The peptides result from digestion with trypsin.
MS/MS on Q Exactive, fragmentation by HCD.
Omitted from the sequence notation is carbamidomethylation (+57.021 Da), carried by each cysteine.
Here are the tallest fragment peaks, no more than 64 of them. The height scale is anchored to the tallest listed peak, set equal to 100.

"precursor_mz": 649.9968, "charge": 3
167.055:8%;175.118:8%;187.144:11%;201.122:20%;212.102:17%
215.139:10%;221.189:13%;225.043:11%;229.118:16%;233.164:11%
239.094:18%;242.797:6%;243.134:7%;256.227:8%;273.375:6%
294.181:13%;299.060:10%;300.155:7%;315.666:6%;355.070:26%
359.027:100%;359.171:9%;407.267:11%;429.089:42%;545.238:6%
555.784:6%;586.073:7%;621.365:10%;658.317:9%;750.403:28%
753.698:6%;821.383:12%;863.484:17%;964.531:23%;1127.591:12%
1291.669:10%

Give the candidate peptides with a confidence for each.
LDAPNFYYTLEDVLFK - 99%

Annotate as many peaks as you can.
294.181 = y2+, 407.267 = y3+, 621.365 = y5+, 750.403 = y6+, 863.484 = y7+, 964.531 = y8+, 1127.591 = y9+, 229.118 = b2+, 300.155 = b3+, 658.317 = b6+, 821.383 = b7+, 555.784 = y9-NH3++, 201.122 = a2+, 359.171 = int PNF